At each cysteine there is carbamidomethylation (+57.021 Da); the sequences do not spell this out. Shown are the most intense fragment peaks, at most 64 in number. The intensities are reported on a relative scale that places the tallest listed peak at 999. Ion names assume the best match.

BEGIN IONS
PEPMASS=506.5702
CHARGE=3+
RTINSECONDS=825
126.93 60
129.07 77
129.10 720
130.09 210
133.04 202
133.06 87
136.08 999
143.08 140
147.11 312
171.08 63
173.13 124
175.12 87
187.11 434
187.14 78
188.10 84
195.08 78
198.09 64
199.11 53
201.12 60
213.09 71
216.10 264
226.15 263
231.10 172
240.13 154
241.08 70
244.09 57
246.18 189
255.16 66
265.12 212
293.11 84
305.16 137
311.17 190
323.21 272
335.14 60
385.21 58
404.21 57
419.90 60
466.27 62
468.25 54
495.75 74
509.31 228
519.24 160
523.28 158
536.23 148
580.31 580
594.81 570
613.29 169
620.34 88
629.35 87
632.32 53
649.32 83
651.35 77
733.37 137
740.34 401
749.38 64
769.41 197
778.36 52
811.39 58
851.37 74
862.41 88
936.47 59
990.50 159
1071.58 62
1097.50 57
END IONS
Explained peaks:
129.10: y1-H2O
130.09: y1-NH3
133.04: Imm-C(cam)
136.08: Imm-Y
147.11: y1
246.18: y2
265.12: a2
293.11: b2
335.14: internal GGGY
466.27: y4
523.28: y5
536.23: b4
580.31: y6
613.29: y11^2
649.32: b5
740.34: y7
778.36: b6
851.37: y8-H2O
1097.50: y10
Shortlist:
1) YEKDIECGGGYVK, secure, 99%
Mods: only the fixed ones
Precursor error: +1.3 ppm
Explained intensity: 46%
Bond coverage: 10 of 12
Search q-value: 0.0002
Precursor neutral mass: 1516.689 Da
Stretches of unproven order: Y1-E2, G10-Y11

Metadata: Cleavage enzyme: trypsin. Ions fragmented via HCD.